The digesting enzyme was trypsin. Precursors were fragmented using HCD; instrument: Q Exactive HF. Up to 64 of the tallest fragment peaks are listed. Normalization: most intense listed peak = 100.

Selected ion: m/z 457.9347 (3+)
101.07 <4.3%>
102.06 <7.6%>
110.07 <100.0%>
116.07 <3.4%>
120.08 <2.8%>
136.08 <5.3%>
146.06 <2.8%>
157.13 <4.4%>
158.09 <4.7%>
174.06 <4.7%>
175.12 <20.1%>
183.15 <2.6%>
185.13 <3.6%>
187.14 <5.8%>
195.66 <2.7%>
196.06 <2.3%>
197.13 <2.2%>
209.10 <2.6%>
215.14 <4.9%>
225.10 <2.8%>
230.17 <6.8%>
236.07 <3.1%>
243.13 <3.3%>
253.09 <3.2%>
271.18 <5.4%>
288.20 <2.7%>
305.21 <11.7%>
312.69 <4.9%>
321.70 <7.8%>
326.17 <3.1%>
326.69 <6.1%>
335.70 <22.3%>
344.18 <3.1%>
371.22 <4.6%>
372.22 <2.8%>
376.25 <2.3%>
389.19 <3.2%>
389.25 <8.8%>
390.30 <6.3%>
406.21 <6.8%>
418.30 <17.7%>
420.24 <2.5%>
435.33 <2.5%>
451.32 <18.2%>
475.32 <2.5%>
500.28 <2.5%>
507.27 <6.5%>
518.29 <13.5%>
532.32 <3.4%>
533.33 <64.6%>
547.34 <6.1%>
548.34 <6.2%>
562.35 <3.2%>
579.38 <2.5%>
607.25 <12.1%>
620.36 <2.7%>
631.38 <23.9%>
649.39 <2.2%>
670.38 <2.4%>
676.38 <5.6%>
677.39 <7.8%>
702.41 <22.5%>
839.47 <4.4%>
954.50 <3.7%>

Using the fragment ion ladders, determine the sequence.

Precursor m/z 457.9347 at 3+ works out to 1370.782 Da neutral mass.

y ladder from the C-terminus, baseline water + proton = 19.018:
y1 175.12: +156.10 = R
y2 288.20: +113.08 = L/I
y3 389.25: +101.05 = T
y4 518.29: +129.04 = E
y5 631.38: +113.09 = L/I
y6 702.41: +71.03 = A
y7 839.47: +137.06 = H
y8 954.50: +115.03 = D
Taking the last y ion from MH+ leaves 417.29 = L/I with the terminal +304.21

The b series goes from the N-terminus, and its starting value is a proton (1.007):
b1 418.30: +417.29 = L/I with the terminal +304.21
b2 533.33: +115.03 = D
b3 670.38: +137.05 = H

The peptide matched here is (tmtpro)-IDHALETIR; its mass is calculated as 1370.784 Da. These steps cannot tell L from I.

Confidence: 99%
What each peak is: Imm-E = 102.06; Imm-H = 110.07; internal AL-CO = 157.13; y1-NH3 = 158.09; y1 = 175.12; internal AL = 185.13; internal TI-CO = 187.14; internal TI-H2O = 197.13; internal HA = 209.10; internal TI = 215.14; internal DH-CO = 225.10; internal LE = 243.13; internal DH = 253.09; y2-NH3 = 271.18; y2 = 288.20; whole tag = 305.21; internal LET-H2O = 326.17; b3-H2O^2 = 326.69; b3^2 = 335.70; internal LET = 344.18; b4^2 = 371.22; y3-NH3 = 372.22; y3 = 389.25; a1 = 390.30; b1 = 418.30; y7^2 = 420.24; y4-H2O = 500.28; y4 = 518.29; b2 = 533.33; y5 = 631.38; b3 = 670.38; y6 = 702.41; y7 = 839.47; y8 = 954.50